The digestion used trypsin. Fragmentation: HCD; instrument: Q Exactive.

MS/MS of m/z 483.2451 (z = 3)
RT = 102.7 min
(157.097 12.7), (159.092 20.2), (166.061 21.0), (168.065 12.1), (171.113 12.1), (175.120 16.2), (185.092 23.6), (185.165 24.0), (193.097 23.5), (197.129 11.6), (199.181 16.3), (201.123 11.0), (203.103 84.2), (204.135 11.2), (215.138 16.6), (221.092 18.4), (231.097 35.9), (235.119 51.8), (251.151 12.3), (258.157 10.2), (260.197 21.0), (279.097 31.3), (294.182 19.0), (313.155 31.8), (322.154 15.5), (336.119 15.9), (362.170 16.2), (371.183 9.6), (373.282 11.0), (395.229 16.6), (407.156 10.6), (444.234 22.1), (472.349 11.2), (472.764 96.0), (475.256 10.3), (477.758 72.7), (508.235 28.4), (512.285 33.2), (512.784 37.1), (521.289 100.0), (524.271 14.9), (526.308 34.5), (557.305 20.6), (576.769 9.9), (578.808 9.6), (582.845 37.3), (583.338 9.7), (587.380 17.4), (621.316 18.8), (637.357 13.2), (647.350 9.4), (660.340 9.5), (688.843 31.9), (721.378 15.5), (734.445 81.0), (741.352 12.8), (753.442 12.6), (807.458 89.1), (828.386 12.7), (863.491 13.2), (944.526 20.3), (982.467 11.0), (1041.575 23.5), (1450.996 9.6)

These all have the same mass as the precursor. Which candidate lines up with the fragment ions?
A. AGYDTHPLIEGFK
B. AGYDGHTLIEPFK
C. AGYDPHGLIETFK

Best fit: C
b and y ions matched to peaks: 7 for A, 7 for B and 13 for C.

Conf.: 0.99
Ions assigned: 294.182 [y2] | 395.229 [y3] | 524.271 [y4] | 637.357 [y5] | 807.458 [y7] | 944.526 [y8] | 472.764 [y8²⁺] | 1041.575 [y9] | 521.289 [y9²⁺] | 578.808 [y10²⁺] | 660.340 [y11²⁺] | 688.843 [y12²⁺] | 407.156 [b4] | 512.285 [y9-H2O²⁺] | 512.784 [y9-NH3²⁺] | 336.119 [int(GYD)] | 647.350 [int(PHGLIE)]